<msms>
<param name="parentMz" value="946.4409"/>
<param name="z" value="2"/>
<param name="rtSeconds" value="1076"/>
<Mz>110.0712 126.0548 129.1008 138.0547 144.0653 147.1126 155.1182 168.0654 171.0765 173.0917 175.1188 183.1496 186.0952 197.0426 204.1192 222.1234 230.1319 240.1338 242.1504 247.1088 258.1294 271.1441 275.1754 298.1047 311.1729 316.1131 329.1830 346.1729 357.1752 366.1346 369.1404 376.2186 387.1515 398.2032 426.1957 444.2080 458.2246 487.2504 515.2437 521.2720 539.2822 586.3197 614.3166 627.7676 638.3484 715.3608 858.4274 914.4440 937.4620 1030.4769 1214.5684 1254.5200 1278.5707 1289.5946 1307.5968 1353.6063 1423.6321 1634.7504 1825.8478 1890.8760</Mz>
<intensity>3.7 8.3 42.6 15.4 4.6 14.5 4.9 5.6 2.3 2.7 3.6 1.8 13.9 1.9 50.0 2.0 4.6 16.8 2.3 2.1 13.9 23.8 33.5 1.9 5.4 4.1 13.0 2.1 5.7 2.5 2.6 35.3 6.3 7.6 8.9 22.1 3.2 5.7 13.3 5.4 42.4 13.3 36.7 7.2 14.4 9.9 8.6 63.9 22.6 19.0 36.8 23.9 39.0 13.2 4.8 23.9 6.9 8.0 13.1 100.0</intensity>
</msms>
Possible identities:
1. KEADAVTM[Oxidation]DGGYVYTAGK [99%]
Mods: oxidation on M8
Molecular formula: C81H126N20O30S
Bonds covered: 14 of 17
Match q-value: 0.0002
Measured neutral mass: 1890.867 Da
Order not shown by the fragments: K1-E2, G11-Y12, A16-G17
Marked peaks: 914.4440 (precursor-64(2+)), 129.1008 (y1-18), 539.2822 (y5), 1278.5707 (y12), 1214.5684 (y12-64), 614.3166 (b6), 376.2186 (y4), 275.1754 (y3), 1353.6063 (b13), 1254.5200 (b12), 444.2080 (b4), 1030.4769 (y10), 240.1338 (b2-18), 147.1126 (y1), 638.3484 (y6), 586.3197 (a6), 515.2437 (b5), 1289.5946 (b13-64), 329.1830 (b3), 715.3608 (b7), 426.1957 (b4-18), 858.4274 (y8), 1634.7504 (y16), 627.7676 (b12(2+)), 387.1515 (int(EADA)), 357.1752 (int(ADAV)), 487.2504 (a5), 521.2720 (y5-18), 311.1729 (b3-18), 316.1131 (int(EAD)), 458.2246 (y9(2+)), 173.0917 (int(TA)), 298.1047 (int(EAD-18))

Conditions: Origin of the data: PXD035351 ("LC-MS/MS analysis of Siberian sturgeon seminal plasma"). The biological material was derived from Acipenser baerii. The peptides result from digestion with trypsin. Acquisition instrument: Orbitrap Exploris 480.